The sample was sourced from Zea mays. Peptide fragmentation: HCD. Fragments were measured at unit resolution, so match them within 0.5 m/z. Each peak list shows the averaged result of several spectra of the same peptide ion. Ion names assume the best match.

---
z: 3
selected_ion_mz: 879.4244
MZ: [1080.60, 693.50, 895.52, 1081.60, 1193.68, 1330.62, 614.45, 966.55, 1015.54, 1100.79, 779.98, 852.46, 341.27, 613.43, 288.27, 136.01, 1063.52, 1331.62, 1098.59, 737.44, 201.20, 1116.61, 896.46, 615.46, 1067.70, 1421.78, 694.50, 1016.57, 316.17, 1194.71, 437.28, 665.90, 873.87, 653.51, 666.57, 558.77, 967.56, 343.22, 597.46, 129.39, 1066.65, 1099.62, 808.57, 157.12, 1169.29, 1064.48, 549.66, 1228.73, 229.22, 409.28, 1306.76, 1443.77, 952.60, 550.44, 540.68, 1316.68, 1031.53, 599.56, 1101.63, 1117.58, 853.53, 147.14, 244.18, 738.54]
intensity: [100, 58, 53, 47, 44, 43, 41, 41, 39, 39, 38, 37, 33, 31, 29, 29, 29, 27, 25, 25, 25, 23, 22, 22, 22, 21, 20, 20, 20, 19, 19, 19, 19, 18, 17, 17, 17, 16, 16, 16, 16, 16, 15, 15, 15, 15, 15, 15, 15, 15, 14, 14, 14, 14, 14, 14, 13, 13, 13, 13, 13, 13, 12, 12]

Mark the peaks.
y1 +K 147.14 | y5 693.50 | y6 +D 808.57 | y7 +S 895.52 | y8 +A 966.55 | y9 +N 1080.60 | y10 +L 1193.68 | y10++ 597.46 | y11 +L 1306.76 | y12 +D 1421.78 | y19++ 1100.79 | y20++ +H 1169.29 | y20+++ 779.98 | b4 437.28 | b7 +SNV 737.44 | b8 +D 852.46 | b9 +Y 1015.54 | b10 +T 1116.61 | b10++ 558.77 | b12 +VD 1330.62 | b12++ 665.90 | b13 +L 1443.77 | y2-NH3 244.18 | y9-NH3 1063.52 | b10-H2O 1098.59 | b11-H2O++ 599.56 | a4 409.28 | prec-H2O+++ 873.87 | imm. Y 136.01 | y5 iso1 694.50 | b7 iso1 738.54 | b8 iso1 853.53 | y7 iso1 896.46 | y8 iso1 967.56 | b9 iso1 1016.57 | y9-NH3 iso1 1064.48 | y9 iso1 1081.60 | b10-H2O iso1 1099.62 | b10 iso1 1117.58 | y10 iso1 1194.71 | b12 iso1 1331.62

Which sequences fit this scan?
GEIHSNVDYTVDLLNASDFRENK (confidence 99%)